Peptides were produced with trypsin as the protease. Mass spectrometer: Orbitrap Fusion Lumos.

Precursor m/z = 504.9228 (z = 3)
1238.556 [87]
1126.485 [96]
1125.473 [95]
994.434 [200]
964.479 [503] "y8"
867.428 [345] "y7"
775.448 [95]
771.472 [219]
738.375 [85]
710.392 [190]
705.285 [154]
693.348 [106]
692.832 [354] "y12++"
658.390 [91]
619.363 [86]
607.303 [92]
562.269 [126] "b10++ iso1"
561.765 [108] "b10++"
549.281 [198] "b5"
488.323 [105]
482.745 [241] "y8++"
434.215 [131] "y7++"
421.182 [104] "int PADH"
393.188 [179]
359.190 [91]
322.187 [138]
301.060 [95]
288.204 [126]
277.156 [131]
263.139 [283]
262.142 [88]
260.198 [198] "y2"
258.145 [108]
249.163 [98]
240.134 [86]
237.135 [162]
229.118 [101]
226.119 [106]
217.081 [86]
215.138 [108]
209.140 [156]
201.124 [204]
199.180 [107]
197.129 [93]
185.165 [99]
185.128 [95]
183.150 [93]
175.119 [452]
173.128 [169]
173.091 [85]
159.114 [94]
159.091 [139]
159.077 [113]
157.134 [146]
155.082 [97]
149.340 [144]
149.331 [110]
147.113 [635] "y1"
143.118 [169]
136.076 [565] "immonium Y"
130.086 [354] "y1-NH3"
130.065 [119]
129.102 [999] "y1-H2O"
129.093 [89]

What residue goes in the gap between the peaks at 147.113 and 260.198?
gap=113.085; residue=leucine or isoleucine (L/I); residue mass=113.084

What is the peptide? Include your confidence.
KPADHPPYSEMIK
P(correct): 0.99